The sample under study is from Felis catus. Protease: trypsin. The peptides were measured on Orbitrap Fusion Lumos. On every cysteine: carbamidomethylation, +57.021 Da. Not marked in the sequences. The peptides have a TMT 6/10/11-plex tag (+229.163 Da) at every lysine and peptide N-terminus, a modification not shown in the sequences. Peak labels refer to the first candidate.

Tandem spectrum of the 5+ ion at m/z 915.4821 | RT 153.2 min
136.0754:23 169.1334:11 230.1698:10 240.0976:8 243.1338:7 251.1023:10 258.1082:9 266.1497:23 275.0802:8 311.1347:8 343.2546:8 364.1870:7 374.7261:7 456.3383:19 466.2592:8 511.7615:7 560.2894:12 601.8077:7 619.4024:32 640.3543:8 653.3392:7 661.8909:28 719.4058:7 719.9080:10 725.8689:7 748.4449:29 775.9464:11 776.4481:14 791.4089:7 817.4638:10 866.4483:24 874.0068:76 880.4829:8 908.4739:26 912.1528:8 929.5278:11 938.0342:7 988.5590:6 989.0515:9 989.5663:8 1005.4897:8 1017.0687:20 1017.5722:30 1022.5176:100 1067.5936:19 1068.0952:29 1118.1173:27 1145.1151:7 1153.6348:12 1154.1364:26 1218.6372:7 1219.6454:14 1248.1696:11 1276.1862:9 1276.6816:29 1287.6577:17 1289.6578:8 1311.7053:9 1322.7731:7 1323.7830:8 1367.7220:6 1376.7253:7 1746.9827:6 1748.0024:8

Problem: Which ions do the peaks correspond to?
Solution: 640.3543 is y5, 866.4483 is y7, 1322.7731 is y9, 661.8909 is y9 2+, 719.4058 is y10 2+, 775.9464 is y11 2+, 874.0068 is y13 2+, 938.0342 is y14 2+, 988.5590 is y15 2+, 1017.0687 is y16 2+, 1067.5936 is y17 2+, 1118.1173 is y18 2+, 1153.6348 is y19 2+, 1276.1862 is y22 2+, 1311.7053 is y23 2+, 343.2546 is b1, 456.3383 is b2, 619.4024 is b3, 748.4449 is b4, 908.4739 is b5, 1022.5176 is b6, 1218.6372 is b8, 929.5278 is y14-NH3 2+, 1145.1151 is y19-NH3 2+, 1005.4897 is b6-NH3, 1287.6577 is b9-H2O, 880.4829 is a5, 240.0976 is internal EQ-H2O, 243.1338 is internal IE, 251.1023 is internal SY, 258.1082 is internal EQ, 275.0802 is internal CN, 364.1870 is internal SYI, 136.0754 is Y immonium, 230.1698 is cleaved tag, 719.9080 is y10 2+ 13C, 776.4481 is y11 2+ 13C, 1017.5722 is y16 2+ 13C, 1068.0952 is y17 2+ 13C, 1154.1364 is y19 2+ 13C, 1323.7830 is y9 13C

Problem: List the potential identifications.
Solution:
1) LLYECNPVSYIIEQAGGMATTGTQPVLDVKPESIHQR (0.99)

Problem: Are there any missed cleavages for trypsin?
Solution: No.

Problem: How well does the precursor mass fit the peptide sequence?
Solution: Against the calculated m/z of 915.4825, the error is -0.5 ppm.

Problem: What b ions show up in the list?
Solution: b1, b2, b3, b4, b5, b6 and b8.